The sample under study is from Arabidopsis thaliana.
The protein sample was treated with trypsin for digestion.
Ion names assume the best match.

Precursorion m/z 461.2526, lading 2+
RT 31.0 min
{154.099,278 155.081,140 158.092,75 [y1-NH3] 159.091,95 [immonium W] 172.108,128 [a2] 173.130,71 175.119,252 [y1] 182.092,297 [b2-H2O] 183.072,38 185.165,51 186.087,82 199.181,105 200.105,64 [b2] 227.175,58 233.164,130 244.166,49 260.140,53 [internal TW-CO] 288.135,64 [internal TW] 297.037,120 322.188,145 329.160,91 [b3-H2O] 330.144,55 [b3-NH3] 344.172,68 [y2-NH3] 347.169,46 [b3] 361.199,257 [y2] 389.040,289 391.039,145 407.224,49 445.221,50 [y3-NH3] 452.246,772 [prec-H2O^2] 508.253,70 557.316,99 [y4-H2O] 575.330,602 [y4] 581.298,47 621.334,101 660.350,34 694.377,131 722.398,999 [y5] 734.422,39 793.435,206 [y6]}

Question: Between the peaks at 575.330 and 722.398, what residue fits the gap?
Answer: The observed gap, 147.068, agrees with the residue mass of phenylalanine (F), 147.068.

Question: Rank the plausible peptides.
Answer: QAFLTWR
Match probability: 0.98

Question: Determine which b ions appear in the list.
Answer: b2 and b3.

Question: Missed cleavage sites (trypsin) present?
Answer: No, none.

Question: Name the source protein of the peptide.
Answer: GTPase LSG1-1 (LSG1-1, Q9SHS8), residues 128 to 134; number of other genes with the same peptide: 2.

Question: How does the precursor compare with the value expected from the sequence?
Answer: The error is +4.1 ppm, given a calculated m/z of 461.2507.